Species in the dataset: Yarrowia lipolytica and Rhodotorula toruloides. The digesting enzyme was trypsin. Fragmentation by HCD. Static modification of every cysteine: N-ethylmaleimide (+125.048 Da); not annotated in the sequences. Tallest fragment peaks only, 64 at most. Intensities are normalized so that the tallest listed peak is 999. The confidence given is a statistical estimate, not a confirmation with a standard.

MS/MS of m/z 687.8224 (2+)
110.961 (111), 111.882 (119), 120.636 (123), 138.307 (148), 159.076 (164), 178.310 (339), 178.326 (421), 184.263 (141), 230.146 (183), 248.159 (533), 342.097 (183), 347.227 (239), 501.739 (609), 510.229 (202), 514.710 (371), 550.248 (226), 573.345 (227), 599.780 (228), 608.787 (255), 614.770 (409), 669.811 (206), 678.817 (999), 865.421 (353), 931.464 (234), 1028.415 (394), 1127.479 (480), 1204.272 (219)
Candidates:
#1 SAVDHHDEHVTK - firm
Formula: C57H87N19O21
Explained intensity: 70%
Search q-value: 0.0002
Neutral mass: 1373.630 Da
What each peak is:
110.961 111 ?
111.882 119 ?
120.636 123 ?
138.307 148 ?
159.076 164 b2
178.310 339 ?
178.326 421 ?
184.263 141 ?
230.146 183 a3
248.159 533 y2
342.097 183 ?
347.227 239 y3
501.739 609 y8^2+
510.229 202 b5
514.710 371 b9^2+
550.248 226 y9-18^2+
573.345 227 ?
599.780 228 y10-18^2+
608.787 255 y10^2+
614.770 409 b11^2+
669.811 206 ?
678.817 999 prec-18^2+
865.421 353 y7
931.464 234 ?
1028.415 394 b9
1127.479 480 b10
1204.272 219 ?